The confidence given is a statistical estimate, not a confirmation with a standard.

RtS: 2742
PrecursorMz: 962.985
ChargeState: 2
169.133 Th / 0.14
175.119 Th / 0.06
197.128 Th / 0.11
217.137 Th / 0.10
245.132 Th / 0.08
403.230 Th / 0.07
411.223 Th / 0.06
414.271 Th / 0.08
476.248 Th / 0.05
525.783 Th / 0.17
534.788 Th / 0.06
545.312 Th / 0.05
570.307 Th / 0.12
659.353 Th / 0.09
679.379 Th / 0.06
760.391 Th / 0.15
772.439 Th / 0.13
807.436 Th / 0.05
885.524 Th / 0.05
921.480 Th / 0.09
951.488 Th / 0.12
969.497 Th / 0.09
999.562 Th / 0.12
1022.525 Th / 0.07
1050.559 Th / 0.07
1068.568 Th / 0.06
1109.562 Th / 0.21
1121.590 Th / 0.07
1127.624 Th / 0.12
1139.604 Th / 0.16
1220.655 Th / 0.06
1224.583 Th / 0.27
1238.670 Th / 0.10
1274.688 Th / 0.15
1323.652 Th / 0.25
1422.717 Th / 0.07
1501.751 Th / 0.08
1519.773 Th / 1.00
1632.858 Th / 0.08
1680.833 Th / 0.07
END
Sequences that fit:
* IMYDQFQNILNMGPLK	99%
PTMs: none
Calculated mass: 1923.9587 Da
Backbone bonds with an ion: 9 of 15
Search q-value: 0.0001
Neutral mass: 1923.955 Da
Order taken from the database: I1-M2, Y3-Q5, G13-K16
Fragment ions:
- y4, 414.271
- y5, 545.312
- y6, 659.353
- y7, 772.439
- y8, 885.524
- y9, 999.562
- y10, 1127.624
- y11, 1274.688
- y14, 1680.833
- b2, 245.132
- a2, 217.137

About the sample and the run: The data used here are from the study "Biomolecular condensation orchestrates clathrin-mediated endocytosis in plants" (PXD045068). The analysed material came from Arabidopsis thaliana. The proteins underwent trypsin digestion. Mass spectrometer used: Q Exactive.